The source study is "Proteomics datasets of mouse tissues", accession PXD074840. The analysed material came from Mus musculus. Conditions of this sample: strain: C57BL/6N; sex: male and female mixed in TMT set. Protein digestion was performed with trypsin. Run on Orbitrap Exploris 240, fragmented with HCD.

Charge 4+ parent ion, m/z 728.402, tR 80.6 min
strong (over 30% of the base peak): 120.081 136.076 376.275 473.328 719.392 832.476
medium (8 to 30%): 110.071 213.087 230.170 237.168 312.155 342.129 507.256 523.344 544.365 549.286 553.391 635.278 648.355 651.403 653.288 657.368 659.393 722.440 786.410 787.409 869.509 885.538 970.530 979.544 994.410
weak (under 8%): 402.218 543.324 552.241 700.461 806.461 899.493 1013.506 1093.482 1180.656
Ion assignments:
y1 +K(+229.16)	376.275
y2 +P	473.328
y2²⁺	237.168
y3 +A	544.365
y4 +D	659.393
y5 +F	806.461
b2 +(+229.16)-GD	402.218
b3 +F	549.286
b4 +V	648.355
b5 +A	719.392
b6 +L	832.476
b7 +F	979.544
int. DP	213.087
int. DPE	342.129
H immonium	110.071
F immonium	120.081
intact tag	230.170
Best candidate: (+229.16)-GDFVALFPPLIHNDPEIFDAPK(+229.16)
ID confidence: 99%
Alternatives: none found
Modified residues: a TMT 6/10/11-plex tag on the N-terminus and a TMT 6/10/11-plex tag on K22
Monoisotopic mass: 2909.5733 Da
Matched intensity: 61%
Bond coverage: 11 of 21
Protein match: Cytochrome P450 7B1 (Cyp7b1, Q60991)